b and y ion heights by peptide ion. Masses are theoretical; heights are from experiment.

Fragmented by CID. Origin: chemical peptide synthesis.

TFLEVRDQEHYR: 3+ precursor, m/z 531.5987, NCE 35
peak 175.119 I=1 "y1";
peak 238.124 I=1 "y3++";
peak 249.123 I=7 "b2";
peak 338.182 I=1 "y2";
peak 362.207 I=1 "b3";
peak 366.675 I=1 "y5++";
peak 373.713 I=1 "b6++";
peak 424.188 I=1 "y6++";
peak 431.227 I=1 "b7++";
peak 475.241 I=2 "y3";
peak 491.250 I=1 "b4";
peak 495.256 I=2 "b8++";
peak 502.239 I=3 "y7++";
peak 551.773 I=10 "y8++";
peak 559.777 I=1 "b9++";
peak 590.318 I=1 "b5";
peak 604.284 I=1 "y4";
peak 616.294 I=20 "y9++";
peak 628.307 I=1 "b10++";
peak 672.836 I=100 "y10++";
peak 732.342 I=1 "y5";
peak 746.371 I=5 "y11++";
peak 746.420 I=5 "b6";
peak 847.369 I=1 "y6";
peak 861.446 I=1 "b7";
peak 989.505 I=1 "b8";
peak 1118.548 I=1 "b9"

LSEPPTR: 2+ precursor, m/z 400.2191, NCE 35
peak 175.119 I=4 "y1";
peak 201.123 I=24 "b2";
peak 235.640 I=6 "y4++";
peak 276.167 I=3 "y2";
peak 300.161 I=9 "y5++";
peak 330.166 I=19 "b3";
peak 343.677 I=2 "y6++";
peak 373.219 I=9 "y3";
peak 427.219 I=1 "b4";
peak 470.272 I=100 "y4";
peak 524.271 I=1 "b5";
peak 599.315 I=48 "y5";
peak 625.319 I=1 "b6";
peak 686.347 I=14 "y6"

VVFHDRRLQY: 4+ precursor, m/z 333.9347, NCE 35
peak 182.081 I=6 "y1";
peak 199.144 I=8 "b2";
peak 284.156 I=1 "y6+++";
peak 310.140 I=1 "y2";
peak 341.866 I=1 "b8+++";
peak 346.213 I=1 "b3";
peak 368.217 I=4 "y5++";
peak 411.888 I=100 "y9+++";
peak 425.730 I=10 "y6++";
peak 455.754 I=1 "b7++";
peak 483.271 I=1 "b4";
peak 494.260 I=62 "y7++";
peak 567.794 I=18 "y8++";
peak 579.325 I=1 "y4";
peak 598.298 I=1 "b5";
peak 617.328 I=1 "y9++";
peak 735.426 I=1 "y5";
peak 850.453 I=1 "y6"

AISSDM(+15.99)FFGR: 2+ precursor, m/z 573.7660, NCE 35
peak 175.119 I=2 "y1";
peak 185.128 I=12 "b2";
peak 232.140 I=12 "y2";
peak 272.160 I=8 "b3";
peak 337.160 I=1 "y5++";
peak 359.193 I=2 "b4";
peak 379.209 I=11 "y3";
peak 394.673 I=3 "y6++";
peak 438.189 I=2 "y7++";
peak 474.219 I=5 "b5";
peak 481.705 I=90 "y8++";
peak 526.277 I=10 "y4";
peak 538.247 I=7 "y9++";
peak 621.255 I=4 "b6";
peak 673.313 I=11 "y5";
peak 768.323 I=5 "b7";
peak 788.340 I=13 "y6";
peak 875.372 I=20 "y7";
peak 915.392 I=9 "b8";
peak 962.404 I=100 "y8";
peak 972.413 I=2 "b9";
peak 1075.488 I=1 "y9"

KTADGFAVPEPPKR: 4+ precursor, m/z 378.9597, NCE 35
peak 134.094 I=1 "y3+++";
peak 151.097 I=1 "b3++";
peak 152.111 I=1 "y2++";
peak 166.445 I=1 "y4+++";
peak 175.119 I=6 "y1";
peak 208.611 I=1 "b4++";
peak 209.459 I=1 "y5+++";
peak 230.150 I=1 "b2";
peak 237.121 I=1 "b5++";
peak 241.810 I=5 "y6+++";
peak 249.163 I=2 "y4++";
peak 274.833 I=4 "y7+++";
peak 298.512 I=8 "y8+++";
peak 301.187 I=1 "b3";
peak 303.214 I=3 "y2";
peak 310.656 I=4 "b6++";
peak 313.685 I=2 "y5++";
peak 346.174 I=10 "b7++";
peak 347.534 I=5 "y9+++";
peak 362.211 I=100 "y6++";
peak 366.542 I=1 "y10+++";
peak 395.708 I=24 "b8++";
peak 400.267 I=1 "y3";
peak 411.745 I=20 "y7++";
peak 416.214 I=4 "b4";
peak 444.235 I=2 "b9++";
peak 446.907 I=23 "b13+++";
peak 447.264 I=23 "y8++";
peak 462.245 I=6 "y13+++";
peak 473.235 I=6 "b5";
peak 497.319 I=3 "y4";
peak 508.756 I=1 "b10++";
peak 549.309 I=1 "y10++";
peak 557.282 I=1 "b11++";
peak 620.304 I=5 "b6";
peak 626.362 I=1 "y5";
peak 642.341 I=1 "y12++";
peak 691.341 I=10 "b7";
peak 723.415 I=1 "y6";
peak 790.409 I=1 "b8";
peak 822.483 I=1 "y7";
peak 887.462 I=1 "b9"